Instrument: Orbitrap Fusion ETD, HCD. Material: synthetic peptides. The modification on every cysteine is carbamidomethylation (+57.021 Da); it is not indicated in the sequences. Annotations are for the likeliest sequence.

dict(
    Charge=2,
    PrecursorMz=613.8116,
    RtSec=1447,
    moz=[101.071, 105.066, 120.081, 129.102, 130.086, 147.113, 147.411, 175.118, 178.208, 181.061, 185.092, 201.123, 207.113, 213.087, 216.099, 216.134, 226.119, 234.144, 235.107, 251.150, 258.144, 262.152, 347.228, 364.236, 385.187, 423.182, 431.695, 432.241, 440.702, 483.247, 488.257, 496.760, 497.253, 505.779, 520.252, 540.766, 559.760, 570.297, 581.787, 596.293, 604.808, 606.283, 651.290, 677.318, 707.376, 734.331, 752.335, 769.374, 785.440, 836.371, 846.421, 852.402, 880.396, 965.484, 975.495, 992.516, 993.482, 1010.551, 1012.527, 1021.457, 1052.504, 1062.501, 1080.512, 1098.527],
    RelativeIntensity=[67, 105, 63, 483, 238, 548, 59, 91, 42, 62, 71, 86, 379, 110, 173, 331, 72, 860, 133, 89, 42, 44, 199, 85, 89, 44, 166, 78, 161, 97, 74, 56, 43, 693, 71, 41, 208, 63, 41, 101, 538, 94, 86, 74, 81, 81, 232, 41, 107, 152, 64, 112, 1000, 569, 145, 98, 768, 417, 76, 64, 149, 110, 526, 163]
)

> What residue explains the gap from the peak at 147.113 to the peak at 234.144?
The observed gap, 87.031, agrees with the residue mass of serine (S), 87.032.

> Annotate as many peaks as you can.
147.11 is y(1) +K; 234.14 is y(2) +S; 347.23 is y(3) +L; 707.38 is y(6) +MTQ; 432.24 is y(7)++ +R; 992.52 is y(8) +E; 496.76 is y(8)++; 570.30 is y(9)++ +F; 235.11 is b(2) +SF; 520.25 is b(4) +ER; 651.29 is b(5) +M; 752.34 is b(6) +T; 880.40 is b(7) +Q; 440.70 is b(7)++; 993.48 is b(8) +L; 1080.51 is b(9) +S; 129.10 is y(1)-H2O; 130.09 is y(1)-NH3; 216.13 is y(2)-H2O; 734.33 is b(6)-H2O; 431.70 is b(7)-H2O++; 1062.50 is b(9)-H2O; 207.11 is a(2); 852.40 is a(7); 965.48 is a(8); 1052.50 is a(9); 604.81 is precursor-H2O++; 201.12 is int. LS; 101.07 is Q immonium; 120.08 is F immonium; 497.25 is y(8)++ isotope

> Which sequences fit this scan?
- SFERMTQLSK	0.99

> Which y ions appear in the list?
y1, y2, y3, y6, y7, y8 and y9.

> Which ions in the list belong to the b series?
b2, b4, b5, b6, b7, b8 and b9.